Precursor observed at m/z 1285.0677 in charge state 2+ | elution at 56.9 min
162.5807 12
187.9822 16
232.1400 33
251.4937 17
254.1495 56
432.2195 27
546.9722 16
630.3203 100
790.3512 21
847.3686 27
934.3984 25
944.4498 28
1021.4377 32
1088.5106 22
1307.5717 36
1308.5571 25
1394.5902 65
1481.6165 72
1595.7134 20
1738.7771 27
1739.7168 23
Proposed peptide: GTLLDSDEGSLSSGTQSSGC[Carbamidomethyl]PTAEGR
Certainty: good
Lower-ranked matches: none found
Formula: C100H165N31O46S
Precursor mass error: -1.4 ppm
Intensity explained: 77%
Cleavages seen: 11 of 25
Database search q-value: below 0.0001
Protein match: Rho guanine nucleotide exchange factor TIAM2 (TIAM2, Q8IVF5)
Location: 1513-1538
Neutral mass: 2568.121 Da
Ion assignments: 232.1400 [y2]; 432.2195 [y4]; 630.3203 [y6]; 790.3512 [y7]; 847.3686 [y8]; 934.3984 [y9]; 1021.4377 [y10]; 1307.5717 [y13]; 1394.5902 [y14]; 1481.6165 [y15]; 1738.7771 [y18]; 1088.5106 [b11]; 254.1495 [b3-H2O]

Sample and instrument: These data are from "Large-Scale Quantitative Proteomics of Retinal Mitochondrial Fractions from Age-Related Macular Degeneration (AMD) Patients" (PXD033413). The specimen is from Homo sapiens. Conditions of this sample: material: retinal pigment epithelium, organelle-enriched fraction; clinical group: no AMD (Minnesota Grading System stage 1). Enzyme used for proteolysis: trypsin. Acquisition instrument: Orbitrap Fusion Lumos.